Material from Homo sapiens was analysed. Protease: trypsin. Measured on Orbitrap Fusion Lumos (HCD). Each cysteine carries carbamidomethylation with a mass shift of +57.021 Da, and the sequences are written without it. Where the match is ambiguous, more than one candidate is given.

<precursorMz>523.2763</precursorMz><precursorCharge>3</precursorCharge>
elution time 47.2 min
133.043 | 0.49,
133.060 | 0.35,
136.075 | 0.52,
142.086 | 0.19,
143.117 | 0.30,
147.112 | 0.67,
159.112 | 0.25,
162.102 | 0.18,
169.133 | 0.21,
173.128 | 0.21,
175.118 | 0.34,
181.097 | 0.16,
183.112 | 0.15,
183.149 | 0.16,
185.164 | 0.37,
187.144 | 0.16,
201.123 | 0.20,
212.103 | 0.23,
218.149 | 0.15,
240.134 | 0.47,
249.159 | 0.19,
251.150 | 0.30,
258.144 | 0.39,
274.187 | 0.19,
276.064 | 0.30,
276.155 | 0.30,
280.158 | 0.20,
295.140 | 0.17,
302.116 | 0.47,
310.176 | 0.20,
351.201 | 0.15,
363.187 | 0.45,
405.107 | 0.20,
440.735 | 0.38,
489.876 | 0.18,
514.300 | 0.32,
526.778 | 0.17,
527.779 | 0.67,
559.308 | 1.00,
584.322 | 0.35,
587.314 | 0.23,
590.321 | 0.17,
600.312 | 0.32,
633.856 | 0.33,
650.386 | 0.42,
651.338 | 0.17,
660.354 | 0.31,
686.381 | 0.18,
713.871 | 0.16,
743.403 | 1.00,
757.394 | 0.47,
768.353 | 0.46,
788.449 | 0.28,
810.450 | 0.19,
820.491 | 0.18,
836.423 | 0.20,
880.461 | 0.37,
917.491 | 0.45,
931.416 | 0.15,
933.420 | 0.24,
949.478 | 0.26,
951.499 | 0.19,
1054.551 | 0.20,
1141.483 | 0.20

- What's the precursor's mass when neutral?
  1566.807 Da, i.e. (m/z − 1.00728) × 3.

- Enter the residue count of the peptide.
  The peptide is 13 residues long.

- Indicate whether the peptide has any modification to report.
  Yes: formylation on the N-terminus.

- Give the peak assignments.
  133.043  imm. C(cam)
142.086  b1
147.112  y1
258.144  y2-H2O
276.155  y2
280.158  y5++
302.116  b2
363.187  y3
527.779  y9++
559.308  y5
584.322  y10++
633.856  y11++
660.354  y6
713.871  y12++
788.449  y7
917.491  y8
1054.551  y9

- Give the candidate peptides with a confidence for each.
  (fo)-LCVLHEKTPVSEK 85%

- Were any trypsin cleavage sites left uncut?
  1, namely after K7.